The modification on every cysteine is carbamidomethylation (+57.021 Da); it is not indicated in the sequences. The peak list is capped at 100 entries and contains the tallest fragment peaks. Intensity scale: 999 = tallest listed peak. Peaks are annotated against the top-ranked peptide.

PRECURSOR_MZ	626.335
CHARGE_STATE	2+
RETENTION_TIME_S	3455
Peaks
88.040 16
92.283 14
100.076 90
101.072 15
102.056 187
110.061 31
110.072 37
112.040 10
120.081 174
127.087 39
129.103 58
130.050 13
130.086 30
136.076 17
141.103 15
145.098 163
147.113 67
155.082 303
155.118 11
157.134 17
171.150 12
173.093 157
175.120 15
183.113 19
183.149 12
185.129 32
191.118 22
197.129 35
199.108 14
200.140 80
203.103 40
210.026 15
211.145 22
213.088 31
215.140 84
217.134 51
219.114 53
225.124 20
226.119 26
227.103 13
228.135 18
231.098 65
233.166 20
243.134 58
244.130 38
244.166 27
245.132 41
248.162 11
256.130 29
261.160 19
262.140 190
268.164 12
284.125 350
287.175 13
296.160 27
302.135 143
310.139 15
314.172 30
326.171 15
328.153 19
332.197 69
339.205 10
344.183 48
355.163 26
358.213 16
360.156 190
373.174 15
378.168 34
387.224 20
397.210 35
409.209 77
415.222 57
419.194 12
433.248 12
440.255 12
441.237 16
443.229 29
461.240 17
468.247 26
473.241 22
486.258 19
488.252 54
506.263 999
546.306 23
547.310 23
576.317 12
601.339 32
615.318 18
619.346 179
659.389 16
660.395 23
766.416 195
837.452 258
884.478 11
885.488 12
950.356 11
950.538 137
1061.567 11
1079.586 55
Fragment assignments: y1 147.11, y2 262.14, y3 409.21, y4 506.26, y5 619.35, y6 766.42, y7 837.45, y8 950.54, y9 1079.59, b2 173.09, b3 302.14, b4 415.22, b5 486.26, y1-H2O 129.10, y1-NH3 130.09, y2-H2O 244.13, y4-H2O 488.25, y5-H2O 601.34, y9-H2O 1061.57, b2-H2O 155.08, b3-H2O 284.13, b4-H2O 397.21, b5-H2O 468.25, b6-H2O 615.32, a2 145.10, a4 387.22, internal-LA-CO 157.13, internal-LP-CO 183.15, internal-LA 185.13, internal-AF-CO 191.12, internal-TE-CO 203.10, internal-LP 211.15, internal-TE-H2O 213.09, internal-EL-CO 215.14, internal-PF-CO 217.13, internal-AF 219.11, internal-EL-H2O 225.12, internal-TE 231.10, internal-FL-CO 233.17, internal-EL 243.13, internal-PF 245.13, internal-FL 261.16, internal-ELA-H2O 296.16, internal-ELA 314.17, internal-TEL-H2O 326.17, internal-LAF 332.20, internal-TEL 344.18, internal-FLP 358.21, internal-PFD 360.16, internal-ELAF 461.24, internal-LPFD 473.24, immonium D 88.04, immonium E 102.06, immonium F 120.08
Candidate sequences:
* ATELAFLPFDK, probability 0.99
Theoretical neutral mass: 1250.6547 Da
Intensity explained: 84%
Backbone bonds with an ion: 9 of 10
Taxon: Gibberella zeae
Precursor neutral mass: 1250.655 Da

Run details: Species of origin: Fusarium graminearum. The sample: extract: stress granule-enriched fraction. Digestion protease: trypsin. These spectra were measured on Q Exactive.